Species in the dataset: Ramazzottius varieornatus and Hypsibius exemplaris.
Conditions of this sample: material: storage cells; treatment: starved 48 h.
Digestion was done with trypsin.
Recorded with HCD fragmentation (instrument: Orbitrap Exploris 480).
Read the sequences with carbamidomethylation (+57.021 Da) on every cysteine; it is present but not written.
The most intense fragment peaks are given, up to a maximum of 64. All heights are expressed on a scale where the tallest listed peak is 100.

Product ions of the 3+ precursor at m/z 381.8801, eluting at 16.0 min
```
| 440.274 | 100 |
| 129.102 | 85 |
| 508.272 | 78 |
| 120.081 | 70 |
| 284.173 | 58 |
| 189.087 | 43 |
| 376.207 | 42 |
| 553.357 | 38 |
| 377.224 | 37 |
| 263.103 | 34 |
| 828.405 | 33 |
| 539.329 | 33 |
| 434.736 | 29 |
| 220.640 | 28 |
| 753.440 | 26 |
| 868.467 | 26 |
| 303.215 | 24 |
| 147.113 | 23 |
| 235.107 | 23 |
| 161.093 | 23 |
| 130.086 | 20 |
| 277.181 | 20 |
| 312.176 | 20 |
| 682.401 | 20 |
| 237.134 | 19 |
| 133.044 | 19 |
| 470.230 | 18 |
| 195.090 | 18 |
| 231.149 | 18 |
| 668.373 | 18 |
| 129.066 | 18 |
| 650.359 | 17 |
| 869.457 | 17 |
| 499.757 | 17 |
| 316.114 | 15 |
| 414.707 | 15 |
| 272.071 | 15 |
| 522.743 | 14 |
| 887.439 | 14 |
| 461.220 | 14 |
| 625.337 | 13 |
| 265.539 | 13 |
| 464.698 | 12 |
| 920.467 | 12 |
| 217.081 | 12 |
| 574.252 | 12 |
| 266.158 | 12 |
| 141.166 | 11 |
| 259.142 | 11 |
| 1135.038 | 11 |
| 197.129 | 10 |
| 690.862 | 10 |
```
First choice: KFDAEIHRK
Match confidence: 0.99
Competing matches: -
PTMs: none; Monoisotopic mass: 1142.6196 Da; Mass error: -1.0 ppm; Share of listed intensity explained: 58%; Bond coverage: 8 of 8; Neutral mass: 1142.618 Da
Peaks accounted for:
```
| 440.274 | 100 | [y3]
| 129.102 | 85 | [y1-H2O]
| 508.272 | 78 | [y8^2]
| 120.081 | 70 | [immonium F]
| 284.173 | 58 | [?]
| 189.087 | 43 | [?]
| 376.207 | 42 | [parent-NH3^3]
| 553.357 | 38 | [y4]
| 377.224 | 37 | [y6^2]
| 263.103 | 34 | [internal-FD]
| 828.405 | 33 | [?]
| 539.329 | 33 | [?]
| 434.736 | 29 | [y7^2]
| 220.640 | 28 | [y3^2]
| 753.440 | 26 | [y6]
| 868.467 | 26 | [y7]
| 303.215 | 24 | [y2]
| 147.113 | 23 | [y1]
| 235.107 | 23 | [internal-FD-CO]
| 161.093 | 23 | [?]
| 130.086 | 20 | [y1-NH3]
| 277.181 | 20 | [y4^2]
| 312.176 | 20 | [?]
| 682.401 | 20 | [y5]
| 237.134 | 19 | [?]
| 133.044 | 19 | [?]
| 470.230 | 18 | [?]
| 195.090 | 18 | [?]
| 231.149 | 18 | [?]
| 668.373 | 18 | [?]
| 129.066 | 18 | [?]
| 650.359 | 17 | [?]
| 869.457 | 17 | [?]
| 499.757 | 17 | [y8-NH3^2]
| 316.114 | 15 | [internal-DAE]
| 414.707 | 15 | [?]
| 272.071 | 15 | [?]
| 522.743 | 14 | [?]
| 887.439 | 14 | [?]
| 461.220 | 14 | [?]
| 625.337 | 13 | [?]
| 265.539 | 13 | [?]
| 464.698 | 12 | [?]
| 920.467 | 12 | [?]
| 217.081 | 12 | [?]
| 574.252 | 12 | [b5-NH3]
| 266.158 | 12 | [?]
| 141.166 | 11 | [?]
| 259.142 | 11 | [b2-NH3]
| 1135.038 | 11 | [?]
| 197.129 | 10 | [?]
| 690.862 | 10 | [?]
```